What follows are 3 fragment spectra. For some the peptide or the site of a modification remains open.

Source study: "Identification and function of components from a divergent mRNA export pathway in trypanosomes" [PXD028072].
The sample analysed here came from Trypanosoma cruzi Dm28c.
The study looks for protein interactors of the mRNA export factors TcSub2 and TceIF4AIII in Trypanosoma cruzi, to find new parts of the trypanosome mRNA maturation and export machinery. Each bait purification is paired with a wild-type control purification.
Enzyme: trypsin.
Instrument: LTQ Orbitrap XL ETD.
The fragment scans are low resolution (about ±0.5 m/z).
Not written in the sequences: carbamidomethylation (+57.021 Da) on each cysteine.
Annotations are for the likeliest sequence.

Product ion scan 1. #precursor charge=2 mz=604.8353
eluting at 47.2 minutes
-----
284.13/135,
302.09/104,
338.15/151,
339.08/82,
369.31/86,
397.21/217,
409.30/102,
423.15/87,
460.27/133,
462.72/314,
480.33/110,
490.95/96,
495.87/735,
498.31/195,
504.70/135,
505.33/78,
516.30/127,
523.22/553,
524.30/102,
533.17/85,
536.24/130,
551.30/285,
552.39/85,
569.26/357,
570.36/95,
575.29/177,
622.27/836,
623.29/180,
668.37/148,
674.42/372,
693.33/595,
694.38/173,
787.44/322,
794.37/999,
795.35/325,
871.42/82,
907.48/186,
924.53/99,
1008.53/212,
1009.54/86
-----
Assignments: {"338.15": "y2 +YR", "409.30": "y3 +A", "523.22": "y4 +N", "622.27": "y5 +V", "693.33": "y6 +A", "794.37": "y7 +T", "907.48": "y8 +L", "1008.53": "y9 +T", "504.70": "y9(2+)", "302.09": "b3 +SLT", "516.30": "b5 +LT", "871.42": "b9", "284.13": "b3-18", "397.21": "b4-18", "498.31": "b5-18", "569.26": "b6-18", "668.37": "b7-18", "524.30": "y4 iso1", "570.36": "b6-18 iso1", "623.29": "y5 iso1", "694.38": "y6 iso1", "795.35": "y7 iso1", "1009.54": "y9 iso1"}
Best match: SLTLTAVNAYR
How sure: 99%
Precursor mass error: -0.0 ppm | Organism: Trypanosoma cruzi | Order not fixed by the main ion series: S1-L2, Y10-R11

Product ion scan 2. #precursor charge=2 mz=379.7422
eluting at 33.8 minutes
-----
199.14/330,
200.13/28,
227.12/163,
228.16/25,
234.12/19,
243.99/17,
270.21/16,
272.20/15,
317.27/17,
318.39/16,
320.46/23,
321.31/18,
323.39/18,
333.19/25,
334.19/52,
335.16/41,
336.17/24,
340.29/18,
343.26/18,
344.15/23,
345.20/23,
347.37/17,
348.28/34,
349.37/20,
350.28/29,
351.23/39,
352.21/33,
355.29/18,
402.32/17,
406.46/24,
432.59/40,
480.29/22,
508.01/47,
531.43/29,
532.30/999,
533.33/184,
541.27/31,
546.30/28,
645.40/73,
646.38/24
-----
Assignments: {"532.30": "y5", "645.40": "y6 +I", "227.12": "b2 +LI", "199.14": "a2", "533.33": "y5 iso1", "646.38": "y6 iso1"}
Best match: LIGQLSK
How sure: 80%

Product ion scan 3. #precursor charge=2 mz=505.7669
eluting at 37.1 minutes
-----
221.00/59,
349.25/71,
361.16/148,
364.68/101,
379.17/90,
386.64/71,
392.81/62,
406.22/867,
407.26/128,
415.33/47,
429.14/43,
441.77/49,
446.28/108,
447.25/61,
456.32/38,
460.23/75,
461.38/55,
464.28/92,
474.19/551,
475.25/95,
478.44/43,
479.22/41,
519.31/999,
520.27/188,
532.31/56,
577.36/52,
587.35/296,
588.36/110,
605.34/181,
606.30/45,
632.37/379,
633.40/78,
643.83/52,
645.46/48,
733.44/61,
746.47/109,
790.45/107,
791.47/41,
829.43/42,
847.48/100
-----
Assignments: {"349.25": "y3 +SSR", "406.22": "y4 +G", "519.31": "y5 +L", "632.37": "y6 +I", "733.44": "y7 +T", "790.45": "y8 +G", "847.48": "y9 +G", "221.00": "b2 +YG", "379.17": "b4 +GT", "605.34": "b6 +IL", "829.43": "y9-18", "361.16": "b4-18", "474.19": "b5-18", "587.35": "b6-18", "464.28": "a5", "577.36": "a6", "407.26": "y4 iso1", "475.25": "b5-18 iso1", "520.27": "y5 iso1", "588.36": "b6-18 iso1", "606.30": "b6 iso1", "633.40": "y6 iso1", "791.47": "y8 iso1"}
Best match: YGGTILGSSR
How sure: 99%
Precursor mass error: -0.0 ppm | Organism: Trypanosoma cruzi | Order not fixed by the main ion series: S8-R10